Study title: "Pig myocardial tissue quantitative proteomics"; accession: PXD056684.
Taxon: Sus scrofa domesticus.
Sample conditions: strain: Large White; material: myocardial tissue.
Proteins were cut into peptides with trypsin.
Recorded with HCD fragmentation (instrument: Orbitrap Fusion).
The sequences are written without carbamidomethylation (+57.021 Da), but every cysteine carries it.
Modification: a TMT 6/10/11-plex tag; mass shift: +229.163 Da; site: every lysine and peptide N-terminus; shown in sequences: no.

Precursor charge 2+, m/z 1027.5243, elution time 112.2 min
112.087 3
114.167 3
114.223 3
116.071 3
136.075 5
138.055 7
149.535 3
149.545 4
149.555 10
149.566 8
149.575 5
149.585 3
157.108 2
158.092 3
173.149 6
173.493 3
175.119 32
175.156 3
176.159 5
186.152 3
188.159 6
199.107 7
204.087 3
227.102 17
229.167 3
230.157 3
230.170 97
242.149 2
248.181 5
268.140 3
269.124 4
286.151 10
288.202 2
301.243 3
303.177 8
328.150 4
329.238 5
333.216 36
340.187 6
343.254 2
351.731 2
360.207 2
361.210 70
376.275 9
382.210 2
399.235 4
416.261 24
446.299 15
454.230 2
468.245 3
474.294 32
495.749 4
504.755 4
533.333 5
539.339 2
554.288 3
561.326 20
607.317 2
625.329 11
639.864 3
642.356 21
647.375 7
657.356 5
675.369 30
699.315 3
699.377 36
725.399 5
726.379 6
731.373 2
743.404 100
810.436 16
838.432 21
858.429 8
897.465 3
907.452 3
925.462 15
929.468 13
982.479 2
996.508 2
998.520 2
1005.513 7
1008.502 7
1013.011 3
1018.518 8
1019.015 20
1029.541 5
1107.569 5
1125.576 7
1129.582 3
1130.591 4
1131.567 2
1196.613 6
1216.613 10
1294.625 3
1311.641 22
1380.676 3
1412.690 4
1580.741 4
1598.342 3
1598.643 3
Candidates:
* MLSNYSTVADTPEIQR	0.99
Formula: C85[13C]4H145N22[15N]O30S; Calculated mass: 2053.0353 Da; Backbone bonds with an ion: 13 of 15; Neutral mass: 2053.034 Da; Residues the ladder does not order: T7-V8, P12-E13
Interpreted peaks:
* 112.087 = Imm-R-NH3
* 136.075 = Imm-Y
* 157.108 = y1-H2O
* 158.092 = y1-NH3
* 175.119 = y1
* 199.107 = internal TP
* 227.102 = internal PE
* 230.170 = cleaved tag
* 242.149 = internal IQ
* 286.151 = y2-NH3
* 303.177 = y2
* 328.150 = internal TPE
* 333.216 = a1
* 340.187 = internal PEI
* 361.210 = b1
* 399.235 = y3-NH3
* 416.261 = y3
* 446.299 = a2
* 468.245 = internal PEIQ
* 474.294 = b2
* 533.333 = a3
* 561.326 = b3
* 625.329 = y5-NH3
* 642.356 = y5
* 647.375 = a4
* 657.356 = b4-H2O
* 675.369 = b4
* 725.399 = y6-H2O
* 726.379 = y6-NH3
* 743.404 = y6
* 810.436 = a5
* 838.432 = b5
* 858.429 = y7
* 897.465 = a6
* 907.452 = b6-H2O
* 925.462 = b6
* 929.468 = y8
* 1008.502 = b7-H2O
* 1018.518 = parent-H2O 2+
* 1019.015 = parent-NH3 2+
* 1107.569 = b8-H2O
* 1125.576 = b8
* 1129.582 = y10
* 1130.591 = y10 13C
* 1196.613 = b9
* 1216.613 = y11
* 1294.625 = b10-NH3
* 1311.641 = b10
* 1412.690 = b11
* 1580.741 = y14